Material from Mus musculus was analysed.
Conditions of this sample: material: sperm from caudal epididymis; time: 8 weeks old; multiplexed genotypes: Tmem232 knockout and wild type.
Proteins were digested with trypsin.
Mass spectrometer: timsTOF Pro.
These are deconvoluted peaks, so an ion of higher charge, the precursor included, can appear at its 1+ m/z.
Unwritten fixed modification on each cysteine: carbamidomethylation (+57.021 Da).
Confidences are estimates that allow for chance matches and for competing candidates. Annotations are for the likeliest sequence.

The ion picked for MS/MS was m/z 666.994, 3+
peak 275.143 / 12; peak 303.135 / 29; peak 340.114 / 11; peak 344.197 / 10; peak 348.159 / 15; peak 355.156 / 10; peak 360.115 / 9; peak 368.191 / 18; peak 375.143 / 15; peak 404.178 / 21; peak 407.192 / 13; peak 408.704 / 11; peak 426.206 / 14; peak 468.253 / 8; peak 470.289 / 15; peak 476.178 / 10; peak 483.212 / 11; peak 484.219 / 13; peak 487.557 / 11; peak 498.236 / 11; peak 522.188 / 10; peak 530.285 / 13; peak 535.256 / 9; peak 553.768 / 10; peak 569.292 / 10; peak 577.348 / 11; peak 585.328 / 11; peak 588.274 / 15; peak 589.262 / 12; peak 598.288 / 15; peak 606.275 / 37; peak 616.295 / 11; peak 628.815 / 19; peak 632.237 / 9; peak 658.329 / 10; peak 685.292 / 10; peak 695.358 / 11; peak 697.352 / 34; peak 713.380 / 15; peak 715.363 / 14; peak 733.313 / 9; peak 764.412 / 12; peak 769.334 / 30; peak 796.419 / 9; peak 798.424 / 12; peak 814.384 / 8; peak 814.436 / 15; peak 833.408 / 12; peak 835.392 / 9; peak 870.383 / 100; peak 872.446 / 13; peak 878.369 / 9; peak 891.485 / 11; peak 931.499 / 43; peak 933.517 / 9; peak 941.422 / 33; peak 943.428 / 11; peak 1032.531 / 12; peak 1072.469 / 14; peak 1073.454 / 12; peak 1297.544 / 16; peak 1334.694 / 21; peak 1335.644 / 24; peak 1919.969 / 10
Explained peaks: 606.275: y6, 769.334: y7 +Y, 870.383: y8 +T, 941.422: y9 +A, 1072.469: y10 +M, 616.295: b6, 715.363: b7 +V, 814.436: b8 +V, 598.288: b6-H2O, 697.352: b7-H2O, 796.419: b8-H2O
Top candidate: TIQDGTVVLMATYDDGATK
Reliability: 90%
Alternatives: n/a
PTMs: none; Explained intensity: 31%; Cleavages seen: 8 of 18; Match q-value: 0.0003; Organism: Mus musculus; Measured neutral mass: 1997.960 Da; Residues the ladder does not order: T1-T6, D14-K19